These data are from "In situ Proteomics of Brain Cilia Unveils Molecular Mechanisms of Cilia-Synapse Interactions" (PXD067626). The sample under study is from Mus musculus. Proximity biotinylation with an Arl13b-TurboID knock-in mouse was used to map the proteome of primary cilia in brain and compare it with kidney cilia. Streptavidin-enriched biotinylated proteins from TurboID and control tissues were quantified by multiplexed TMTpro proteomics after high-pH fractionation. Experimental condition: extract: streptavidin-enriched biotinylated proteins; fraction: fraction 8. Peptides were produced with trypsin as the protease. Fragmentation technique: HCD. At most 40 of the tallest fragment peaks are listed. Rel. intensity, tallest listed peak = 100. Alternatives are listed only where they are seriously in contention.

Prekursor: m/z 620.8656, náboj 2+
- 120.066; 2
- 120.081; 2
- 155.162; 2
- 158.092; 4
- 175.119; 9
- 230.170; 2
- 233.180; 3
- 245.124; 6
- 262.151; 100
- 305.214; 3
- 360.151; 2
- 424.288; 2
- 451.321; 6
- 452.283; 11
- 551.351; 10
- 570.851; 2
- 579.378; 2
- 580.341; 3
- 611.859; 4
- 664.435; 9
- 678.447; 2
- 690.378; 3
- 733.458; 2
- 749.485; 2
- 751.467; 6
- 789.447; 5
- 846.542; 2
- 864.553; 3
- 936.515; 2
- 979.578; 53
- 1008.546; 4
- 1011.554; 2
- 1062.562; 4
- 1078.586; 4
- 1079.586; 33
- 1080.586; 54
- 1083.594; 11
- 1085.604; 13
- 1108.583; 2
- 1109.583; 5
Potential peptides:
#1 [TMTpro]-FVLSLDSR 99%
Modified residues: a TMTpro tag on the N-terminus
Chemical formula: C50[13C]7H94N12[15N]2O16
Intensity explained: 60%
Bonds covered: 7 of 7
Taxon: Mus musculus
Precursor neutral mass: 1239.717 Da
Residues whose order the peaks leave open: none
Fragment matches: y1 = 175.119, y2 = 262.151, y6 = 690.378, y7 = 789.447, b1 = 452.283, b2 = 551.351, b3 = 664.435, b4 = 751.467, b5 = 864.553, b6 = 979.578, y1-17 = 158.092, y2-17 = 245.124, y3-17 = 360.151, b4-18 = 733.458, b5-18 = 846.542, a1 = 424.288, precursor-18^2 = 611.859, imm(F) = 120.081, whole tag = 305.214